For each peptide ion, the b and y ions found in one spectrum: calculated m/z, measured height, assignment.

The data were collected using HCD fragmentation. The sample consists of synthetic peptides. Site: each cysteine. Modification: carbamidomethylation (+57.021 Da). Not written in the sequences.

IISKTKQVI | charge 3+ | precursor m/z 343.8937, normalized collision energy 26
132.102 47 y(1)
227.175 14 b(2)
231.170 15 y(2)
336.226 2 b(6)^2
358.737 21 y(6)^2
359.229 9 y(3)
400.255 3 b(7)^2
402.253 100 y(7)^2
442.302 1 b(4)
449.790 14 b(8)^2
458.795 92 y(8)^2
487.324 9 y(4)
543.350 1 b(5)
588.372 38 y(5)
671.445 4 b(6)
716.466 22 y(6)
799.504 2 b(7)
803.499 40 y(7)

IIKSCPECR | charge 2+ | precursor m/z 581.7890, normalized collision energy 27
175.119 4 y(1)
227.175 13 b(2)
335.150 6 y(2)
355.270 2 b(3)
442.302 4 b(4)
468.705 100 y(7)^2
525.247 21 y(8)^2
561.245 13 y(4)
602.333 3 b(5)
721.276 15 y(5)
808.308 48 y(6)
936.403 41 y(7)

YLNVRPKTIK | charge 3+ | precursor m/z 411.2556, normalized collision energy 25
147.113 12 y(1)
260.197 2 y(2)
277.155 10 b(2)
293.700 1 y(5)^2
323.687 1 b(5)^2
361.245 1 y(3)
371.750 1 y(6)^2
391.198 1 b(3)
421.285 7 y(7)^2
478.306 100 y(8)^2
486.785 1 b(8)^2
490.266 4 b(4)
534.848 70 y(9)^2
543.327 1 b(9)^2
586.392 3 y(5)
742.493 1 y(6)

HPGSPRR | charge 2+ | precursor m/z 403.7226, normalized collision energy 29
175.119 55 y(1)
235.119 45 b(2)
286.667 5 y(5)^2
316.667 5 b(6)^2
335.193 100 y(6)^2
428.273 4 y(3)
515.305 4 y(4)
572.326 24 y(5)
632.326 3 b(6)
669.379 47 y(6)

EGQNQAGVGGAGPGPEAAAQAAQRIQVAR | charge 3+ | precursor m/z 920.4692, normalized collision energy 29
175.119 2 y(1)
315.130 3 b(3)
429.173 3 b(4)
435.767 1 y(7)^2
557.231 4 b(5)
606.352 1 y(11)^2
628.269 4 b(6)
641.871 1 y(12)^2
677.389 3 y(13)^2
685.290 2 b(7)
784.358 5 b(8)
790.437 2 y(15)^2
818.948 2 y(16)^2
841.380 1 b(9)
867.474 15 y(17)^2
895.985 27 y(18)^2
931.503 9 y(19)^2
960.014 19 y(20)^2
969.438 1 b(11)
988.525 100 y(21)^2
1038.059 11 y(22)^2
1066.570 48 y(23)^2
1087.520 3 b(24)^2
1102.088 32 y(24)^2
1166.117 5 y(25)^2
1223.139 3 y(26)^2

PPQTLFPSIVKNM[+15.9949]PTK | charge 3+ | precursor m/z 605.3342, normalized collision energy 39
147.113 19 y(1)
195.113 6 b(2)
248.160 12 y(2)
323.171 27 b(3)
345.213 48 y(3)
367.697 5 y(6)^2
417.231 5 y(7)^2
424.219 46 b(4)
473.773 2 y(8)^2
492.249 10 y(4)
517.289 1 y(9)^2
537.303 63 b(5)
565.816 13 y(10)^2
606.292 29 y(5)
639.350 8 y(11)^2
661.877 3 b(12)^2
684.372 100 b(6)
734.387 37 y(6)
735.395 9 b(13)^2
781.424 2 b(7)
833.455 25 y(7)
834.445 7 b(15)^2
868.456 29 b(8)
946.539 6 y(8)
981.540 8 b(9)
1033.571 6 y(9)
1080.609 5 b(10)
1130.624 13 y(10)
1277.692 1 y(11)

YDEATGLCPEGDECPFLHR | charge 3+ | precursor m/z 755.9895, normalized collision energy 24
175.119 29 y(1)
279.098 77 b(2)
312.178 21 y(2)
335.195 11 y(5)^2
408.140 52 b(3)
425.262 9 y(3)
479.177 30 b(4)
580.225 7 b(5)
637.246 6 b(6)
669.383 38 y(5)
678.804 96 y(11)^2
750.330 83 b(7)
758.819 85 y(12)^2
815.361 12 y(13)^2
829.414 13 y(6)
843.872 73 y(14)^2
894.396 100 y(15)^2
929.914 40 y(16)^2
958.456 12 y(7)
994.435 29 y(17)^2
1051.949 14 y(18)^2
1073.483 7 y(8)
1130.505 16 y(9)
1259.547 8 y(10)
1356.600 32 y(11)
1516.631 8 y(12)

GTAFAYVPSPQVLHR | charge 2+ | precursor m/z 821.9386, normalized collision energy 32
159.076 1 b(2)
175.119 8 y(1)
230.114 6 b(3)
312.178 5 y(2)
377.182 3 b(4)
425.262 3 y(3)
448.219 7 b(5)
467.267 2 y(8)^2
516.801 1 y(9)^2
524.330 1 y(4)
611.282 5 b(6)
710.351 1 b(7)
749.442 7 y(6)
836.474 3 y(7)
933.526 100 y(8)
1032.595 15 y(9)
1195.658 10 y(10)
1266.695 4 y(11)

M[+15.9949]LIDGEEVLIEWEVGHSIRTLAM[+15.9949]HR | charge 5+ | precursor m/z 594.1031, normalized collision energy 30
175.119 18 y(1)
261.127 8 b(2)
374.211 21 b(3)
489.238 19 b(4)
530.250 14 y(4)
546.259 9 b(5)
570.295 68 y(14)^3
613.309 67 y(15)^3
619.333 15 y(10)^2
647.844 45 y(11)^2
651.004 100 y(16)^3
675.302 19 b(6)
688.698 59 y(17)^3
697.378 72 y(12)^2
761.899 61 y(13)^2
804.344 65 b(7)
854.939 71 y(14)^2
903.413 32 b(8)
919.460 76 y(15)^2
976.002 14 y(16)^2
1016.497 9 b(9)

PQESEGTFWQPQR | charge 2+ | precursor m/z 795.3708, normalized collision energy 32
175.119 43 y(1)
226.119 100 b(2)
355.161 40 b(3)
400.230 90 y(3)
442.193 8 b(4)
510.257 5 y(8)^2
528.289 21 y(4)
571.236 7 b(5)
618.294 5 y(10)^2
714.368 33 y(5)
861.437 31 y(6)
962.484 14 y(7)
1019.506 55 y(8)
1148.548 25 y(9)
1235.580 49 y(10)
1364.623 67 y(11)
1492.682 9 y(12)

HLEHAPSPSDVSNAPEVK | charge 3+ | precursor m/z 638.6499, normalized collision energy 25
147.113 10 y(1)
246.181 18 y(2)
251.150 10 b(2)
259.130 6 b(4)^2
272.160 1 y(5)^2
294.648 11 b(5)^2
329.182 1 y(6)^2
343.174 6 b(6)^2
372.698 4 y(7)^2
380.193 4 b(3)
386.690 45 b(7)^2
422.232 1 y(8)^2
435.217 5 b(8)^2
472.277 27 y(4)
478.733 20 b(9)^2
479.746 2 y(9)^2
517.252 14 b(4)
536.246 92 b(10)^2
543.314 11 y(5)
571.788 100 y(11)^2
585.781 54 b(11)^2
588.289 60 b(5)
615.304 5 y(12)^2
629.297 19 b(12)^2
657.357 24 y(6)
663.830 53 y(13)^2
685.342 1 b(6)
686.318 10 b(13)^2
699.349 11 y(14)^2
721.837 22 b(14)^2
744.389 68 y(7)
767.878 2 y(15)^2
770.363 3 b(15)^2
772.374 32 b(7)
832.400 7 y(16)^2
834.884 19 b(16)^2
843.457 19 y(8)
884.418 5 b(17)^2
888.942 9 y(17)^2
958.484 18 y(9)
1045.516 14 y(10)
1071.485 6 b(10)
1142.569 22 y(11)
1170.554 1 b(11)
1229.601 7 y(12)
1326.654 5 y(13)

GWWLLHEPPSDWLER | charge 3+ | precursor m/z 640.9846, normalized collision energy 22
175.119 1 y(1)
244.108 24 b(2)
302.166 1 y(4)^2
304.162 2 y(2)
359.680 1 y(5)^2
417.246 3 y(3)
430.187 7 b(3)
451.722 4 y(7)^2
461.732 1 b(7)^2
500.248 11 y(8)^2
510.259 4 b(8)^2
543.271 3 b(4)
558.785 2 b(9)^2
602.301 1 b(10)^2
603.325 4 y(4)
633.299 7 y(10)^2
656.355 1 b(5)
659.814 2 b(11)^2
689.841 16 y(11)^2
718.352 3 y(5)
746.383 26 y(12)^2
752.854 1 b(12)^2
793.414 2 b(6)
805.384 4 y(6)
839.423 100 y(13)^2
902.437 8 y(7)
922.457 6 b(7)
999.489 8 y(8)
1019.510 1 b(8)
1128.532 1 y(9)
1318.621 1 b(11)

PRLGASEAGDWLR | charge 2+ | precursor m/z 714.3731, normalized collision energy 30
175.119 41 y(1)
254.161 22 b(2)
367.245 8 b(3)
474.282 85 y(3)
711.378 12 b(7)
717.368 15 y(6)
782.416 7 b(8)
954.464 100 b(10)
1061.501 8 y(10)
1140.543 11 b(11)
1174.585 28 y(11)
1253.627 15 b(12)

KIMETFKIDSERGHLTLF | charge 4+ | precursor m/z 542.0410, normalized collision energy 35
166.086 100 y(1)
242.186 6 b(2)
279.170 24 y(2)
373.227 2 b(3)
380.218 1 y(3)
493.594 1 b(12)^3
502.269 2 b(4)
530.283 1 y(9)^2
553.799 2 b(9)^2
555.298 1 y(14)^3
558.287 26 b(14)^3
595.982 11 b(15)^3
597.315 1 b(10)^2
603.317 2 b(5)
629.665 13 b(16)^3
641.993 1 y(16)^3
644.338 2 y(11)^2
667.359 2 b(17)^3
739.887 1 b(12)^2
750.385 4 b(6)
768.398 1 b(13)^2
836.927 13 b(14)^2
893.469 2 b(15)^2
896.965 1 y(15)^2
943.993 1 b(16)^2